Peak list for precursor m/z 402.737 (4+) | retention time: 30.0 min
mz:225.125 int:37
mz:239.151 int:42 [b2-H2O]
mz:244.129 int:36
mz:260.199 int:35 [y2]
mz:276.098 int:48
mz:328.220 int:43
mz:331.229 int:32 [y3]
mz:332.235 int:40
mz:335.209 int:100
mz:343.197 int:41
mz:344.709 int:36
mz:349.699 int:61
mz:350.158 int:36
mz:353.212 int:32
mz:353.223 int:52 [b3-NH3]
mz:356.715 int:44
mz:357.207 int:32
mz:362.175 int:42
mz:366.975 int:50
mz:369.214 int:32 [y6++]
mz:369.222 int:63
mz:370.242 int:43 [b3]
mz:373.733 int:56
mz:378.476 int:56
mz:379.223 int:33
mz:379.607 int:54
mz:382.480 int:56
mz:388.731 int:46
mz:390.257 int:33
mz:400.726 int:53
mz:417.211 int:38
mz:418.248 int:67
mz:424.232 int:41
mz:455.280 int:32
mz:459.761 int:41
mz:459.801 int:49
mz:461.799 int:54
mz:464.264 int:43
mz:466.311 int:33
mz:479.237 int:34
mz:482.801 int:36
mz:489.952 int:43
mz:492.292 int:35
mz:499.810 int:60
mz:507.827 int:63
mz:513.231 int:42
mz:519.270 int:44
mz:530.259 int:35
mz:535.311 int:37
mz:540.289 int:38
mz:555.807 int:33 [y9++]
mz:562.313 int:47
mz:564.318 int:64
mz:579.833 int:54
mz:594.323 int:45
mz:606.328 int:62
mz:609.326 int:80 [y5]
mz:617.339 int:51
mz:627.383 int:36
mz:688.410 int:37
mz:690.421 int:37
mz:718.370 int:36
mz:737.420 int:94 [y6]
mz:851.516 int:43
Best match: QKLQM[+15.9949]ILKDYAKL, secure, 99%
PTMs: oxidation on M5 | Elemental formula: C73H126N18O20S | Protein: Peroxisomal multifunctional enzyme type 2 (Hsd17b4, P51660) | Location: 723-735 | Measured neutral mass: 1606.919 Da | Order taken from the database: Q1-L3, M5-L7, D9-Y10, K12-L13

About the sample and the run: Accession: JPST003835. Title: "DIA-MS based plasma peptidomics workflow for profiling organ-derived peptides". The sample comes from Mus musculus. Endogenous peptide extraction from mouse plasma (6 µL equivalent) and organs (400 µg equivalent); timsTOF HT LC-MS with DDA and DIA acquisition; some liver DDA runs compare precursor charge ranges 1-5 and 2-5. Sample details: material: liver; extract: endogenous peptide extract. Sample preparation did not include digestion with a protease. Instrument of acquisition: timsTOF HT.